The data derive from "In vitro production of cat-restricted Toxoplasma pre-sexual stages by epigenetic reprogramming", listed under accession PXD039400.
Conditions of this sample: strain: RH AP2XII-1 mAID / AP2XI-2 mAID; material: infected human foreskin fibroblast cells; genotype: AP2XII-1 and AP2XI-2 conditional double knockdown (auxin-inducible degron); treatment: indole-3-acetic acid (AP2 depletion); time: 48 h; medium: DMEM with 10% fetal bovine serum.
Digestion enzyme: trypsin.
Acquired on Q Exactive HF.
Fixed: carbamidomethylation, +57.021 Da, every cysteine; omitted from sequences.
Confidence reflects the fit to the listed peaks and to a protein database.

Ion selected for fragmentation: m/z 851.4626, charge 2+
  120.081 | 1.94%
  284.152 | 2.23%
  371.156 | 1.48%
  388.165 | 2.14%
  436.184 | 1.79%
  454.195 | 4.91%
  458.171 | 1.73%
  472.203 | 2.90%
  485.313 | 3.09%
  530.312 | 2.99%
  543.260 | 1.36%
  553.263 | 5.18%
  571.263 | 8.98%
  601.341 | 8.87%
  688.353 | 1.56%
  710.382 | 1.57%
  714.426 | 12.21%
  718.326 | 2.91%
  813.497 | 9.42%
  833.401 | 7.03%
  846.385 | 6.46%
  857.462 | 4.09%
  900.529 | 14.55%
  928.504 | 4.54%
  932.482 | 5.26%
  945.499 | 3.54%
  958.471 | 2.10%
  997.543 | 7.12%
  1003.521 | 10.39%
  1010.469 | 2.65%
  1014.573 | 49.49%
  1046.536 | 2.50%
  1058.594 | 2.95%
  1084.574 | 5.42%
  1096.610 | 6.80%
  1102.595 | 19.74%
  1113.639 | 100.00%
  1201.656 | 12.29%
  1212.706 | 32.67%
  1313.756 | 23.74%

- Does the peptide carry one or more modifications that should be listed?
  No modification to report.

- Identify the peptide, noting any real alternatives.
  SAETTVVNSVLAQLGGR (99%)

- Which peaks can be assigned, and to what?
  y6 at 601.341; y7 at 714.426; y8 at 813.497; y9 at 900.529; y10 at 1014.573; y11 at 1113.639; y12 at 1212.706; y13 at 1313.756; b7 at 688.353; y10-NH3 at 997.543; y11-NH3 at 1096.610; b4-H2O at 371.156; b5-H2O at 472.203

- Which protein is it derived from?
  Putative transmembrane protein (BN1205_013650, A0A0F7UTX0, Toxoplasma gondii), residues 297 to 313.